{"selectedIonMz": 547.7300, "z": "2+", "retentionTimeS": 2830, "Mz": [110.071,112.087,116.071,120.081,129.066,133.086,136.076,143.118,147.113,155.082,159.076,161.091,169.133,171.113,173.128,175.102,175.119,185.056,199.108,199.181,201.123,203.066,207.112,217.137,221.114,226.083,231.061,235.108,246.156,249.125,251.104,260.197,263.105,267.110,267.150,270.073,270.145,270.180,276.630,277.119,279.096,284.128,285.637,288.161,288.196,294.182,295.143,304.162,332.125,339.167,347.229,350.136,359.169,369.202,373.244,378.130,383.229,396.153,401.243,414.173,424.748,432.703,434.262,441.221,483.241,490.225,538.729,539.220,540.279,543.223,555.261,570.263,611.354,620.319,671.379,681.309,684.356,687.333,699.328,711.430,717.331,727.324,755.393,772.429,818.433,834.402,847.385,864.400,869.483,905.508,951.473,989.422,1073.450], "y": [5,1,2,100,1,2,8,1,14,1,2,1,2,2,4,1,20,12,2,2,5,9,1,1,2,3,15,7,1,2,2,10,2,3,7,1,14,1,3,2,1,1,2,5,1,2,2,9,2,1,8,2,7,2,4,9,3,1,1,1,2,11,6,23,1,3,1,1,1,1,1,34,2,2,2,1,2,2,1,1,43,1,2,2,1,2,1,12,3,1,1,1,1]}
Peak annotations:
175.119  y1 +R
304.162  y2 +E
441.221  y3 +H
570.263  y4 +E
285.637  y4++
717.331  y5 +F
359.169  y5++
864.400  y6 +F
432.703  y6++
231.061  b2 +DD
378.130  b3 +F
396.153  b6++ +FEH
276.630  y4-H2O++
277.119  y4-NH3++
699.328  y5-H2O
203.066  a2
350.136  a3
538.729  precursor-H2O++
539.220  precursor-NH3++
235.108  int(DF-CO)
263.105  int(DF)
267.110  int(EH)
267.150  int(FF-CO)
295.143  int(FF)
543.223  int(FEHE)
110.071  H immonium
112.087  R-NH3 immonium
120.081  F immonium
Peptide call: DDFFEHER - 0.99
Modifications: none | Molecular formula: C48H63N13O17 | Cleavages seen: 6 of 7 | Observed mass: 1093.445 Da | Residues whose order the peaks leave open: none

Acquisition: The origin of the sample is Homo sapiens. Recorded for this sample: strain: ARPE-19; material: late endosomes; genotype: wild type. The peptides result from digestion with trypsin. The instrument used was Q Exactive HF.